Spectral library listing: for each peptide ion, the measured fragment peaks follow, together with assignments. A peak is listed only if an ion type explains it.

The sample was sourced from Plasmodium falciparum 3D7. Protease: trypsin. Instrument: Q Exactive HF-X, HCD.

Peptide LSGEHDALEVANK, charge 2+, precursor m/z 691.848
110.07 / 47 "imm H"
129.10 / 100 "y1-H2O"
130.09 / 19 "y1-NH3"
147.11 / 36 "y1"
201.12 / 13 "b2"
244.13 / 15 "y2-NH3"
261.16 / 34 "y2"
315.17 / 6 "y3-NH3"
332.19 / 22 "y3"
411.17 / 8 "internal-SGEH"
431.26 / 14 "y4"
591.79 / 9 "y11++"
635.31 / 14 "y12++"
710.31 / 11 "b7"
744.43 / 10 "y7"
823.39 / 11 "b8"
859.46 / 14 "y8"
934.42 / 7 "b9-H2O"
952.44 / 30 "b9"
996.50 / 10 "y9"
1051.51 / 17 "b10"
1104.52 / 6 "b11-H2O"
1122.54 / 15 "b11"
Confidence in the match: 99%